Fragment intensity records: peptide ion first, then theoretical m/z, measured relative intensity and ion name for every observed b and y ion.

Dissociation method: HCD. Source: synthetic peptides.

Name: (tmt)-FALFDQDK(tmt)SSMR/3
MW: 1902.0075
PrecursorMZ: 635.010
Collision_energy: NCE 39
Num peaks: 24
175.119 500 y1
306.159 60 y2
377.239 350 b1
393.191 70 y3
419.244 829 y5(2+)
448.276 460 b2
476.758 40 y6(2+)
480.223 100 y4
540.787 999 y7(2+)
561.360 509 b3
598.301 70 y8(2+)
671.835 60 y9(2+)
708.428 190 b4
712.403 70 b8(2+)
728.377 90 y10(2+)
755.919 60 b9(2+)
763.895 210 y11(2+)
799.435 130 b10(2+)
823.455 500 b5
951.514 30 b6
952.508 40 y6
1066.541 140 b7
1080.567 30 y7
1195.594 40 y8

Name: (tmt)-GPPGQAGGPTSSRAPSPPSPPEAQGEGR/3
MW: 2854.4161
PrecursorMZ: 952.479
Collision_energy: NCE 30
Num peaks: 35
175.119 116 y1
232.140 463 y2
287.192 565 b1
384.244 174 b2
470.728 159 y9(2+)
611.297 492 y12(2+)
617.300 420 y6
666.377 174 b5
690.365 420 b13(2+)
725.884 333 b14(2+)
737.414 188 b6
794.436 101 b7
816.908 87 y16(2+)
817.926 579 b16(2+)
851.457 174 b8
860.424 101 y17(2+)
866.452 72 b17(2+)
940.448 261 y9
958.495 550 b19(2+)
1031.501 116 y21(2+)
1060.012 203 y22(2+)
1095.530 217 y23(2+)
1120.069 637 b22(2+)
1124.533 87 y11
1155.587 116 b23(2+)
1188.070 101 y25(2+)
1219.617 101 b24(2+)
1221.586 434 y12
1236.597 420 y26(2+)
1285.123 999 y27(2+)
1308.618 87 y13
1312.649 738 b26(2+)
1341.159 246 b27(2+)
1405.671 391 y14
1476.708 87 y15

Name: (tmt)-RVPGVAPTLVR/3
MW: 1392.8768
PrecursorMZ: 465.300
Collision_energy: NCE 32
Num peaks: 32
175.119 679 y1
193.639 150 b1(2+)
194.139 30 y3(2+)
243.174 80 b2(2+)
274.187 40 y2
291.700 20 b3(2+)
293.190 539 y5(2+)
320.211 180 b4(2+)
328.708 60 y6(2+)
369.745 180 b5(2+)
386.271 50 b1
387.271 90 y3
405.263 390 b6(2+)
453.790 80 b7(2+)
455.279 40 y9(2+)
485.340 20 b2
488.319 240 y4
504.314 699 b8(2+)
504.814 330 y10(2+)
560.856 909 b9(2+)
585.372 999 y5
610.390 380 b10(2+)
639.414 50 b4
656.409 350 y6
738.482 110 b5
755.477 80 y7
809.519 130 b6
812.499 70 y8
909.552 190 y9
1007.620 80 b8
1008.620 60 y10
1120.704 60 b9

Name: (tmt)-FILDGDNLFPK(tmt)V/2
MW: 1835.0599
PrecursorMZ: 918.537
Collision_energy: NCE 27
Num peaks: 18
377.239 200 b1
475.344 20 y2
490.323 260 b2
572.397 999 y3
603.407 190 b3
718.434 679 b4
775.455 30 b5
832.549 50 y5
859.998 330 b11(2+)
890.482 360 b6
946.592 280 y6
1004.525 60 b7
1117.609 160 b8
1118.641 440 y8
1233.668 90 y9
1264.677 350 b9
1346.752 80 y10
1459.836 40 y11

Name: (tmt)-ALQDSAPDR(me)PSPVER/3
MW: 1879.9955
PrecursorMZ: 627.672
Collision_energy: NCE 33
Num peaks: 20
175.119 390 y1
301.207 50 b1
342.687 50 y6(2+)
414.291 70 b2
427.746 529 y7(2+)
500.283 40 y4
533.786 30 y9(2+)
542.350 30 b3
569.304 30 y10(2+)
599.325 110 b9(2+)
612.820 999 y11(2+)
657.377 500 b4
684.367 210 y6
691.367 60 b11(2+)
744.409 70 b5
789.428 120 b13(2+)
790.905 90 y14(2+)
815.446 130 b6
853.949 410 b14(2+)
1027.526 150 b8

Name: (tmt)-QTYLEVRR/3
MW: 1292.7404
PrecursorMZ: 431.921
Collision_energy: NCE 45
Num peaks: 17
166.114 20 y2(2+)
175.119 999 y1
215.648 270 y3(2+)
336.711 20 y5(2+)
358.229 829 b1
418.243 20 y6(2+)
430.288 50 y3
459.276 639 b2
468.767 20 y7(2+)
559.331 40 y4
560.322 20 b7(2+)
622.340 180 b3
672.415 30 y5
735.424 50 b4
835.478 10 y6
864.466 20 b5
936.526 10 y7

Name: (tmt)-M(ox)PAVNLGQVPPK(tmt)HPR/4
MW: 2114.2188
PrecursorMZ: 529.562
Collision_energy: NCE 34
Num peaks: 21
175.119 80 y1
272.172 50 y2
320.870 90 y6(3+)
377.206 390 b1
409.231 20 y3
432.274 80 y5(2+)
474.258 10 b2
480.801 999 y6(2+)
545.295 250 b3
594.364 150 y8(2+)
615.359 10 b13(3+)
622.875 699 y9(2+)
644.364 150 b4
679.417 140 y10(2+)
736.438 140 y11(2+)
758.407 240 b5
785.973 30 y12(2+)
863.541 20 y5
871.491 10 b6
928.512 20 b7
960.594 90 y6